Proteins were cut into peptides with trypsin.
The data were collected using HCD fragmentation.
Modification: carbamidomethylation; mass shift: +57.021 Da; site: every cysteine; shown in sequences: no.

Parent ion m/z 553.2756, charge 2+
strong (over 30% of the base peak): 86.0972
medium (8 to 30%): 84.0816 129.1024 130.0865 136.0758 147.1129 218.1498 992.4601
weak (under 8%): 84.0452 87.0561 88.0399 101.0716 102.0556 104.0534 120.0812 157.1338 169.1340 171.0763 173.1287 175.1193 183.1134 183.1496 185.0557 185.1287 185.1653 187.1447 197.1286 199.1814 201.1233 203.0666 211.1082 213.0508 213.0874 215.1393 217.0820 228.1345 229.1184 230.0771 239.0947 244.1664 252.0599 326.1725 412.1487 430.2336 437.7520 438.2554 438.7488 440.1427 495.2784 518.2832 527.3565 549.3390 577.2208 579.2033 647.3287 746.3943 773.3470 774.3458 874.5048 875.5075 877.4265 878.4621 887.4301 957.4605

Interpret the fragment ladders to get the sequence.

The precursor sits at m/z 553.2756 with charge 2+, so the neutral mass is 1104.537 Da.

y fragments, read from the C-terminus, starting with one water and one proton (19.018):
y1 147.1129: +128.0951 = K
y ion 518.2832: +371.1703 = a stretch of undetermined residues
y ion 647.3287: +129.0455 = E
y ion 746.3943: +99.0656 = V
y ion 877.4265: +131.0322 = M
y ion 992.4601: +115.0336 = tentatively D
From the final y ion to the whole peptide (MH+): 113.08 = L/I

From these steps alone: L[115.0336]MVE[371.1703]K. Read L as L or I.

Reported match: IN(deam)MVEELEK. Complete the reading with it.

115.0336: N(deam), 115.027 by calculation
371.1703: ELE, 371.169 by calculation
Total: 1104.537 Da calculated, 1104.537 Da from the precursor.

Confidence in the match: 0.99
Fragment assignments: 84.0452 Imm-E-H2O, 84.0816 Imm-K-NH3, 86.0972 Imm-L/I, 102.0556 Imm-E, 104.0534 Imm-M, 129.1024 y(1)-H2O, 130.0865 y(1)-NH3, 147.1129 y(1), 201.1233 a(2), 211.1082 b(2)-H2O, 229.1184 b(2), 518.2832 y(4), 647.3287 y(5), 746.3943 y(6), 877.4265 y(7), 992.4601 y(8)